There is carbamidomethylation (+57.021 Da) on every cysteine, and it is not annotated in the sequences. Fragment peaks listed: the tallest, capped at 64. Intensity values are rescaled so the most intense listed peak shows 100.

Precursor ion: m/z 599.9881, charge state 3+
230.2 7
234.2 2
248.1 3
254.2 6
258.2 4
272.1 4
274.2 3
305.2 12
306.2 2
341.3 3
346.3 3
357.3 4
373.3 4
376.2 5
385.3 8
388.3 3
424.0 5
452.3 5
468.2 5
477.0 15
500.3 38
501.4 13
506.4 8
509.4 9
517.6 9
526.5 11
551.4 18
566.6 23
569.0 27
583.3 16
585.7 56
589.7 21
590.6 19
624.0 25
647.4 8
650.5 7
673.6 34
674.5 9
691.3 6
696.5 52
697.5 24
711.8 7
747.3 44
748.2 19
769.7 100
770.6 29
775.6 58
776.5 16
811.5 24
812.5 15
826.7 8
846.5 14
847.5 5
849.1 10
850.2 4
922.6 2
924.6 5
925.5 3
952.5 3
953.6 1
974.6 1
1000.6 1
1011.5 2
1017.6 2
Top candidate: AHSIQIMK(+43.01)VEEIAASK
How sure: 0.80
Lower-ranked matches: (+43.01)-AHSIQIMKVEEIAASK (confidence 0.05)
Source protein: Large ribosomal subunit protein eL20 (RPL18A, Q02543)
Taxon: Homo sapiens
Observed mass: 1796.942 Da
Fragment ions for the first candidate:
234.2  y2
305.2  y3
376.2  y4
747.3  y7
846.5  y8
424.0  y8++
1017.6  y9
509.4  y9++
650.5  b6
952.5  b8
477.0  b8++
526.5  b9++
711.8  b12++
826.7  b15++
551.4  b15+++
500.3  y9-H2O++
748.2  y7 13C
847.5  y8 13C
953.6  b8 13C

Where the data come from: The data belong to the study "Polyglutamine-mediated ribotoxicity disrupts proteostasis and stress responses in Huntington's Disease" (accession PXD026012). Organisms in this study: Homo sapiens and Mus musculus. Sample conditions: method: CID, ion trap MS/MS peak list (MaxQuant). The peptides result from digestion with trypsin. Low-resolution MS/MS; allow 0.5 m/z on fragment masses.